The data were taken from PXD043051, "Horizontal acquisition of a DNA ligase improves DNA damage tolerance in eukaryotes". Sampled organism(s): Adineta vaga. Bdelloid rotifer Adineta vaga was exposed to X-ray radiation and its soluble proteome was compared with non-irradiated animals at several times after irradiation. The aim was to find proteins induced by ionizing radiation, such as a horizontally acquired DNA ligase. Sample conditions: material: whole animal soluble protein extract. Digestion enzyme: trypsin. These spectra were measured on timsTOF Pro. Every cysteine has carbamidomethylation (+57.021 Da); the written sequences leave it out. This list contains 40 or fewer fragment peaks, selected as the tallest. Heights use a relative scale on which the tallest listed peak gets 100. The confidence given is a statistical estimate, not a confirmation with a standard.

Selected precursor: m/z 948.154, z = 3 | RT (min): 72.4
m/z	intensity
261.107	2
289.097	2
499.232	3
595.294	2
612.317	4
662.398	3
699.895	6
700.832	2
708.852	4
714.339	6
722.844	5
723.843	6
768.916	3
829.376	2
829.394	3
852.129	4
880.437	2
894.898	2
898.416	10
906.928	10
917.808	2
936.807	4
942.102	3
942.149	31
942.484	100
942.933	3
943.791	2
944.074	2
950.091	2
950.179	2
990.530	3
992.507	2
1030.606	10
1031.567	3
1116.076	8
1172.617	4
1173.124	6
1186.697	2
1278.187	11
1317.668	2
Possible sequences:
#1 QCPIIHDKWEHPDGVPISAIIFGGR, 0.90
Modifications: only the fixed ones
Explained intensity: 78%
Bonds covered: 8 of 24
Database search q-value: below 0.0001
Fragment assignments:
662.398 y6
1030.606 y10
1186.697 y12
699.895 y14 2+
1116.076 y20 2+
1172.617 y21 2+
852.129 y23 3+
289.097 b2
499.232 b4
612.317 b5
992.507 b8
722.844 b11 2+
906.928 b15 2+
595.294 b5-NH3
714.339 b11-NH3 2+
898.416 b15-NH3 2+
261.107 a2
942.149 p-H2O 3+
942.484 p-NH3 3+
1173.124 y21 2+ 13C